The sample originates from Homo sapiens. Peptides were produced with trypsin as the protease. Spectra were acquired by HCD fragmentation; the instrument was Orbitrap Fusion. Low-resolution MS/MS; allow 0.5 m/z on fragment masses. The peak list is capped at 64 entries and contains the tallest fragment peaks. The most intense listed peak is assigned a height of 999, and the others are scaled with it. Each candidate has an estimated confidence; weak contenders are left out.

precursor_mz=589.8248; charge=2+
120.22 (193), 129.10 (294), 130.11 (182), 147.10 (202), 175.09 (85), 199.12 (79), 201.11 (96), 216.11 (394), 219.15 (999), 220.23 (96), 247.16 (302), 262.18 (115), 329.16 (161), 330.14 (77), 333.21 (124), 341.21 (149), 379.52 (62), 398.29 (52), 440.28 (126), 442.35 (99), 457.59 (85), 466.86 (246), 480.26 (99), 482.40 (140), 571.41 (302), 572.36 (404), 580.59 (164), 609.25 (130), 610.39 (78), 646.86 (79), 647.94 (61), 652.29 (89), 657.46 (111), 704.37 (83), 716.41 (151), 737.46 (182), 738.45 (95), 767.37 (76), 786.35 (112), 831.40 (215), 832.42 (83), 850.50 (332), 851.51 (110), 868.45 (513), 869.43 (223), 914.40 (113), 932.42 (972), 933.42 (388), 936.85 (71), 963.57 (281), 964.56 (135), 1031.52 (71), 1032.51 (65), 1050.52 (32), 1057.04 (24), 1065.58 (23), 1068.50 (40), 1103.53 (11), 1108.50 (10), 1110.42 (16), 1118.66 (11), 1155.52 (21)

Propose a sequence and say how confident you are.
SQLLKEAFDK (confidence 99%)

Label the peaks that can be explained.
- immonium F, 120.22
- y1-H2O, 129.10
- y1, 147.10
- b2-NH3, 199.12
- b2, 216.11
- y2, 262.18
- b3, 329.16
- b4, 442.35
- y4, 480.26
- y8^2, 482.40
- y5, 609.25
- y6, 737.46
- y6 13C, 738.45
- y7, 850.50
- y7 13C, 851.51
- y8, 963.57
- y8 13C, 964.56
- b9, 1032.51